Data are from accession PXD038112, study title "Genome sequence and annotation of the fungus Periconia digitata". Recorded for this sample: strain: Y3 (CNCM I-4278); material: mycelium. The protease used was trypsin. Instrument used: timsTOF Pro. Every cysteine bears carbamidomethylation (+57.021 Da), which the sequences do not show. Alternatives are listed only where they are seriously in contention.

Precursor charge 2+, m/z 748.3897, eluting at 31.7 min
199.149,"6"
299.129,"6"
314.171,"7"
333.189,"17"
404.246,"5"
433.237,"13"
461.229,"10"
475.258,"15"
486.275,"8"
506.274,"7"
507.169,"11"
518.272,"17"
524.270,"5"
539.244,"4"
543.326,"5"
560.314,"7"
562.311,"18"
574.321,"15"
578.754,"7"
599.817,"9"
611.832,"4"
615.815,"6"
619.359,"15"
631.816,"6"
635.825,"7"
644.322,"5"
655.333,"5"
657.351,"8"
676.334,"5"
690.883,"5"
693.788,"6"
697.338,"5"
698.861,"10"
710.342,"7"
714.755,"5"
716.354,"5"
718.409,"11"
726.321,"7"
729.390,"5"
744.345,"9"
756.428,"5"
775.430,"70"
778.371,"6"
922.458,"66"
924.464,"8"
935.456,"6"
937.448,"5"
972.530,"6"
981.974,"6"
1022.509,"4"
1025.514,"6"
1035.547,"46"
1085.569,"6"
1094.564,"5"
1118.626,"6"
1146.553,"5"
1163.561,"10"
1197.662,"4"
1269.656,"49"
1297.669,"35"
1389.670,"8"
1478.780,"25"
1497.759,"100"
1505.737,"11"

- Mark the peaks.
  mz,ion
404.246,y4+
562.311,y6+
718.409,y8+
775.430,y9+
922.458,y10+
1035.547,y11+
518.272,y11++
1297.669,y13+
698.861,y14++
314.171,b3+
574.321,b5+
778.371,b7+
1163.561,b12+
486.275,y11-CH4SO++

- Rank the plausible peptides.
  VVDFLM[+15.9949]GGVSAAVSK
Estimated confidence: 0.99

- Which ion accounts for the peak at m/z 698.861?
  The m/z 698.861 peak is y14++, meaning the last 14 residues (VDFLMGGVSAAVSK), charge 2+.